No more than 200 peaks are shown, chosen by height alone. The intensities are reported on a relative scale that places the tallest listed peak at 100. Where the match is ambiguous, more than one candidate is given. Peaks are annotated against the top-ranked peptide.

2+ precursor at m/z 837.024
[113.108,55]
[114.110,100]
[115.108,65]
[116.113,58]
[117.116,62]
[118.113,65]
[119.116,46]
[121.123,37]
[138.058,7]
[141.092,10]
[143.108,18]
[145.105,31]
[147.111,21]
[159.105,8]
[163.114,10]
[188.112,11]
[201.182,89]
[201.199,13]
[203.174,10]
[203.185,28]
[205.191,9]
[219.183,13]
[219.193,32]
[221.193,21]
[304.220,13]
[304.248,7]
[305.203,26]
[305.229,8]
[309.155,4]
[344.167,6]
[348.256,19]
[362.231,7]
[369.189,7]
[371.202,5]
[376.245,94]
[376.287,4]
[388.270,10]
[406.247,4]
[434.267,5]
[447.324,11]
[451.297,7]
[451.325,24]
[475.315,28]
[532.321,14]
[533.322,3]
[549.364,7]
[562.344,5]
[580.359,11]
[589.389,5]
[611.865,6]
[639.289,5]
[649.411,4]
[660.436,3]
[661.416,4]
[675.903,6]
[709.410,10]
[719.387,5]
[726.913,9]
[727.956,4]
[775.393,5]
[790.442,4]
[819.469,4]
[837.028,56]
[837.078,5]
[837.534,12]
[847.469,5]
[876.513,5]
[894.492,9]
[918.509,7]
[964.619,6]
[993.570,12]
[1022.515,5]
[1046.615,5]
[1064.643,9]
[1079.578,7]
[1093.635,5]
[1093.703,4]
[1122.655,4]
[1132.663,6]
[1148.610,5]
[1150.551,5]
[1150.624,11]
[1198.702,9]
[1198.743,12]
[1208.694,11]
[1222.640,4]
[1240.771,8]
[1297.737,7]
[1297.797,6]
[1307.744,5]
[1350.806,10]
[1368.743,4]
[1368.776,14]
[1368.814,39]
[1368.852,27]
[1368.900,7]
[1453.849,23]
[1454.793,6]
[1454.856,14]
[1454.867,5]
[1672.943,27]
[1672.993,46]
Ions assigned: 451.325 = y1 +K(+304.21), 580.359 = y2 +E, 709.410 = y3 +E, 1198.743 = y5 +GK(+304.21), 1297.797 = y6 +V, 649.411 = y6^2, 376.245 = b1 +(+304.21)-A, 475.315 = b2 +V, 1093.703 = b5 +GK(+304.21)E, 611.865 = b6^2 +E, 562.344 = y2-18, 348.256 = a1, 447.324 = a2, 837.028 = parent^2, 113.108 = tag reporter, 114.110 = tag reporter, 115.108 = tag reporter, 116.113 = tag reporter, 117.116 = tag reporter, 118.113 = tag reporter, 119.116 = tag reporter, 837.534 = parent^2+i
Putative peptide: (+304.21)-AVGK(+304.21)EEK(+304.21)
Match confidence: 0.85
Modified residues: an iTRAQ 8-plex tag on the N-terminus, an iTRAQ 8-plex tag on K4 and an iTRAQ 8-plex tag on K7
Matched intensity: 45%
Cleavages seen: 5 of 6
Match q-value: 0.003

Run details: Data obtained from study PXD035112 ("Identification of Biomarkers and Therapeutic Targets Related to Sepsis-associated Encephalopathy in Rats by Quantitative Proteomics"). The origin of the sample is Rattus norvegicus. Sample details: strain: Sprague-Dawley; material: whole brain tissue; time: 24 h after surgery; mixed groups: cecal ligation and puncture sepsis and sham surgery. Enzymatic digestion was performed using trypsin. The experiment used TripleTOF 5600 as its mass spectrometer.